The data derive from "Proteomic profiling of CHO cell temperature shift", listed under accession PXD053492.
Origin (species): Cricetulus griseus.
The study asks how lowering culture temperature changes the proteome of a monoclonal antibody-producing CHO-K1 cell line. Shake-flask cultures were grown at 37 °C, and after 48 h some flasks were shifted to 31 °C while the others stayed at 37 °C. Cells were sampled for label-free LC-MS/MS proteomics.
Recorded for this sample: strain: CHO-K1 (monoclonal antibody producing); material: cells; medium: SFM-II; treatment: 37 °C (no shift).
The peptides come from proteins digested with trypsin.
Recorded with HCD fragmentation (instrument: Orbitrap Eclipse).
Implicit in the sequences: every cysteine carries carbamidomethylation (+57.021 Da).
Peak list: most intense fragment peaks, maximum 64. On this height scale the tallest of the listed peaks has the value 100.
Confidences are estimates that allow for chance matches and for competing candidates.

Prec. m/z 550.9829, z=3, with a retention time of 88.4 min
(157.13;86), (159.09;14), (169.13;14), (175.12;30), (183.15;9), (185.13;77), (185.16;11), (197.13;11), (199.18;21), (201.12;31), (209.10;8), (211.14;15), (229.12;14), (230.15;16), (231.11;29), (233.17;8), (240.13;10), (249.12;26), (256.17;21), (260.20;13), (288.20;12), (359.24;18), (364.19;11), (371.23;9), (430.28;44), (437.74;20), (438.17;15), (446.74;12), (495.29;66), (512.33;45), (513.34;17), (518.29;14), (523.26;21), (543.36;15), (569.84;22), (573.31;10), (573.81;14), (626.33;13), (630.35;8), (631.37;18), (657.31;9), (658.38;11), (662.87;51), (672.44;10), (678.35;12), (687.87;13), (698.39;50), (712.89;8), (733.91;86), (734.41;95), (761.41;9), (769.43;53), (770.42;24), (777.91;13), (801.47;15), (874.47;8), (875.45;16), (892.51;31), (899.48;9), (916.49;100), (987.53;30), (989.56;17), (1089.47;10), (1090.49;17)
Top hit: LAAAWDALIVQPARR
How sure: high
Modified residues: none; Elemental formula: C75H123N23O19; Precursor error: -5.9 ppm; Matched intensity: 40%; Bond coverage: 7 of 14; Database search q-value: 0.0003; Organism: Cricetulus griseus; Residues whose order the peaks leave open: A7-R14
Fragment ions: 157.13 (a2+) | 159.09 (imm W) | 175.12 (y1+) | 185.13 (b2+) | 256.17 (b3+) | 512.33 (y9++) | 569.84 (y10++) | 662.87 (y11++) | 698.39 (y12++) | 733.91 (y13++) | 734.41 (y13++ M+1) | 769.43 (y14++)
Likely also present: EFDLTKEEDLAALR (3+), giving 288.20 (y2+) | 359.24 (y3+) | 430.28 (y4+) | 543.36 (y5+) | 658.38 (y6+)